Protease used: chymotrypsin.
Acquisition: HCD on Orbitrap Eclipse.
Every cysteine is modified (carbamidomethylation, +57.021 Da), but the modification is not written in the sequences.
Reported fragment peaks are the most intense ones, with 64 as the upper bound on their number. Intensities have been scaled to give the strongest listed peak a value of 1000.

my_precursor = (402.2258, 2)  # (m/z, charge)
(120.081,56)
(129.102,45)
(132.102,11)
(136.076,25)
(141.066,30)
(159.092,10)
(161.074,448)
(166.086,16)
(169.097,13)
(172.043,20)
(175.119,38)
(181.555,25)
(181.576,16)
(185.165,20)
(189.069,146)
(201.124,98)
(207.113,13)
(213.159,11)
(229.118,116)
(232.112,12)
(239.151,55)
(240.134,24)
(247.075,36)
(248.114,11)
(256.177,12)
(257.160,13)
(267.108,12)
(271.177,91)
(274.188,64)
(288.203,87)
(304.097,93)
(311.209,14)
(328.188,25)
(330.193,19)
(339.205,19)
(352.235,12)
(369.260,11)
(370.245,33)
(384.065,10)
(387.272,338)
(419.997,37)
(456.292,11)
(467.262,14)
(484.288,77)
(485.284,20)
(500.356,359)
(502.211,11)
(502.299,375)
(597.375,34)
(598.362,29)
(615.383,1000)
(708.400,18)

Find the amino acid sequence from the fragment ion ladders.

The precursor, m/z 402.2258 with charge state 2+, has neutral mass 802.437 Da.

y series from the C-terminal end, starting value H2O + H+ (19.018):
y1 132.102: +113.084 = L/I
y2 288.203: +156.101 = R
y3 387.272: +99.069 = V
y4 500.356: +113.084 = L/I
y5 615.383: +115.027 = D
MH+ minus the last y ion: 188.06 = possibly G + M, or S + T

For the b series, read from the N-terminus and start from a proton (1.007):
b2 189.069: +188.062 = possibly G + M, or S + T
b3 304.097: +115.028 = D

That gives (188.062 Da)DLVRL; these steps do not settle the rest. L is written for L/I.

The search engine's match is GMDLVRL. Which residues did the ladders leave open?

- GM: calculated 188.062, observed 188.062
Peptide mass: 802.437 Da (calculated).

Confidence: almost certain
Peaks accounted for:
mz,ion
615.383,y5+
161.074,a2+
500.356,y4+
387.272,y3+
189.069,b2+
229.118,int(DL)
201.124,int(DL-CO)
304.097,b3+
271.177,y2-NH3+
288.203,y2+
484.288,int(DLVR)
247.075,int(MD)
597.375,y5-H2O+
370.245,y3-NH3+
598.362,y5-NH3+
328.188,int(DLV)
185.165,int(LV-CO)
256.177,int(VR)
132.102,y1+
213.159,int(LV)
369.260,y3-H2O+